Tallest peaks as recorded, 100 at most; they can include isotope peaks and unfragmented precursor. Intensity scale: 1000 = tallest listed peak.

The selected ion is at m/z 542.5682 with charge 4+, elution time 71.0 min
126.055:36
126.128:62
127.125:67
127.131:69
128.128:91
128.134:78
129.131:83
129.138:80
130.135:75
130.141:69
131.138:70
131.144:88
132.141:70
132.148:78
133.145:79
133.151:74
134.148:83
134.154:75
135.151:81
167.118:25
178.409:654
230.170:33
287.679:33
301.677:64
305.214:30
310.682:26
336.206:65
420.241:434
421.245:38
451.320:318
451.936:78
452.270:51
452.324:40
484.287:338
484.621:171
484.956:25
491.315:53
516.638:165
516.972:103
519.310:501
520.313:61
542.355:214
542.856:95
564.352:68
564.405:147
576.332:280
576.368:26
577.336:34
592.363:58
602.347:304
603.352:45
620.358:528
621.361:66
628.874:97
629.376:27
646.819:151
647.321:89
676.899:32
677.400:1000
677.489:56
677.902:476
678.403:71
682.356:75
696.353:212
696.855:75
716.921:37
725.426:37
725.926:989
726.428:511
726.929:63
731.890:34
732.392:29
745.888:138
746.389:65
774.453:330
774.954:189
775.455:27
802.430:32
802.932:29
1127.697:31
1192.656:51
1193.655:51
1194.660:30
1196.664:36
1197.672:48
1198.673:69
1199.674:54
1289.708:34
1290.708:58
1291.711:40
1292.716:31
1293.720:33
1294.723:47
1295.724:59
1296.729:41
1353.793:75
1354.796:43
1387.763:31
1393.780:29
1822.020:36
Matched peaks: 126.13 is reporter; 127.13 is reporter; 127.13 is reporter; 128.13 is reporter; 128.13 is reporter; 129.13 is reporter; 129.14 is reporter; 130.14 is reporter; 130.14 is reporter; 131.14 is reporter; 131.14 is reporter; 132.14 is reporter; 132.15 is reporter; 133.15 is reporter; 133.15 is reporter; 134.15 is reporter; 134.15 is reporter; 135.15 is reporter; 305.21 is tag ion; 420.24 is b1; 421.25 is b1 M+1; 451.32 is y1; 452.32 is y1 M+1; 491.32 is a2; 519.31 is b2; 520.31 is b2 M+1; 564.35 is y7++; 564.41 is y2; 592.36 is a3; 602.35 is b3-H2O; 603.35 is b3-H2O M+1; 620.36 is b3; 621.36 is b3 M+1; 628.87 is y8++; 629.38 is y8++ M+1; 677.40 is y9++; 677.49 is y3; 677.90 is y9++ M+1; 678.40 is y9++ M+2; 716.92 is y10-H2O++; 725.93 is y10++; 726.43 is y10++ M+1; 726.93 is y10++ M+2; 774.45 is y11++; 774.95 is y11++ M+1; 775.46 is y11++ M+2; 1127.70 is y7; 1353.79 is y9; 1354.80 is y9 M+1
Candidate: [+304.2071]-DVTPPPETEVVLIK[+304.2071] and a sodium ion in place of a proton (+21.982 Da), position not fixed by the fragments (0.90)
Measured neutral mass: 2166.244 Da

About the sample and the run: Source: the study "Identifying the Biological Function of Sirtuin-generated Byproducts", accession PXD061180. Origin (species): Homo sapiens. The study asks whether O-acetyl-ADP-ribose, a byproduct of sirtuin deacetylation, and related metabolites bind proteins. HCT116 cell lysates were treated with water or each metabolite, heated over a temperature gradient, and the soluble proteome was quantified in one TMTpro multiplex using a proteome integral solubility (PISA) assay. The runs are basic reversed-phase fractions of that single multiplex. Recorded for this sample: strain: HCT116; material: cell lysate; extract: soluble fraction after 48-58 °C heat gradient; multiplexed treatments: water control, O-acetyl-ADP-ribose, ADP-ribose, nicotinamide, NAD, AMP (1 mM each). Proteins were cut into peptides with trypsin. Instrument used: Orbitrap Fusion Lumos. Fragmentation used: HCD.